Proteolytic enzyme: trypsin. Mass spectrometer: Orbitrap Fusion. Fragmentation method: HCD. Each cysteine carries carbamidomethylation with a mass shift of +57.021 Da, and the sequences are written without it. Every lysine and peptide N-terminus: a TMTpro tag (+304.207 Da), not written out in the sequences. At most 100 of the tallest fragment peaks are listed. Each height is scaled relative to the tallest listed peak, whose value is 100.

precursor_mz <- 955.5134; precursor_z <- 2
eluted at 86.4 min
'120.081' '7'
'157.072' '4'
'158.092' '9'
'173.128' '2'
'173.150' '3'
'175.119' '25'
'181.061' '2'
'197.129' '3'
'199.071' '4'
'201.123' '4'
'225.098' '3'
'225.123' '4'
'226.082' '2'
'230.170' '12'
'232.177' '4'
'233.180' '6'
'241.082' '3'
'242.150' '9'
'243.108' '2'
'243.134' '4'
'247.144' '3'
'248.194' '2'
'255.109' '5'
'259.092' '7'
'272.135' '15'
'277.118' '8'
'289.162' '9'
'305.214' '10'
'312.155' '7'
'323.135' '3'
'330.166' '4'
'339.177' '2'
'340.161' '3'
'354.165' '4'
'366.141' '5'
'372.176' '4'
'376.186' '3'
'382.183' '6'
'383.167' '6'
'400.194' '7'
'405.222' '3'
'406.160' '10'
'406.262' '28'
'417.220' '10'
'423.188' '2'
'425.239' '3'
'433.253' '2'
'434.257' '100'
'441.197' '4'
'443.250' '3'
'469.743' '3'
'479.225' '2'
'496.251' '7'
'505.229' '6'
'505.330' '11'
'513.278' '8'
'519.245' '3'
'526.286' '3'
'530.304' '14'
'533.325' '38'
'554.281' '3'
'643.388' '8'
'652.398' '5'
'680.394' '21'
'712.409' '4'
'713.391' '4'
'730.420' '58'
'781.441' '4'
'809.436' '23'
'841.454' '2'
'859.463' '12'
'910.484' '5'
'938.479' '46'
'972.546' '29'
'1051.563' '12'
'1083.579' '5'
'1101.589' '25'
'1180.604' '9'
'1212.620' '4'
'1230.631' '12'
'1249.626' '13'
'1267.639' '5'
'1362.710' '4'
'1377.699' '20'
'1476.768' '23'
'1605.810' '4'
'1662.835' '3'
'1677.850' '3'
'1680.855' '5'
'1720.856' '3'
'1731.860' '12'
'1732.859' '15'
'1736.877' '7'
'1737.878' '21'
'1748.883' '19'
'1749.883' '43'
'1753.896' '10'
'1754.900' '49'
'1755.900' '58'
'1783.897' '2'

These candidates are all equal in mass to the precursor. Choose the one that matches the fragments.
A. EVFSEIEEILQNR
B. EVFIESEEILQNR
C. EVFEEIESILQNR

Answer: C, EVFEEIESILQNR. The counts of b and y ions that match are 12 for A, 12 for B and 20 for C.

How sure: high
Labelled peaks: immonium F = 120.081, y1-NH3 = 158.092, int. SI-CO = 173.128, y1 = 175.119, int. SI = 201.123, int. EI-H2O = 225.123, int. EE-H2O = 241.082, int. LQ = 242.150, int. QN = 243.108, int. EI = 243.134, int. VF = 247.144, int. EE = 259.092, y2-NH3 = 272.135, int. FE = 277.118, y2 = 289.162, tag ion = 305.214, int. IES-H2O = 312.155, int. IES = 330.166, int. EEI-H2O = 354.165, int. EEI = 372.176, int. VFE = 376.186, y3-NH3 = 400.194, int. FEE = 406.160, a1 = 406.262, y3 = 417.220, b1 = 434.257, int. IESI = 443.250, int. VFEE = 505.229, a2 = 505.330, y4-NH3 = 513.278, int. FEEI = 519.245, y4 = 530.304, b2 = 533.325, y5 = 643.388, a3 = 652.398, b3 = 680.394, y6-H2O = 712.409, y6-NH3 = 713.391, y6 = 730.420, a4 = 781.441, b4 = 809.436, y7-H2O = 841.454, y7 = 859.463, a5 = 910.484, b5 = 938.479, y8 = 972.546, b6 = 1051.563, y9-H2O = 1083.579, y9 = 1101.589, b7 = 1180.604, y10-H2O = 1212.620, y10 = 1230.631, b8-H2O = 1249.626, b8 = 1267.639, b9-H2O = 1362.710, y11 = 1377.699, y12 = 1476.768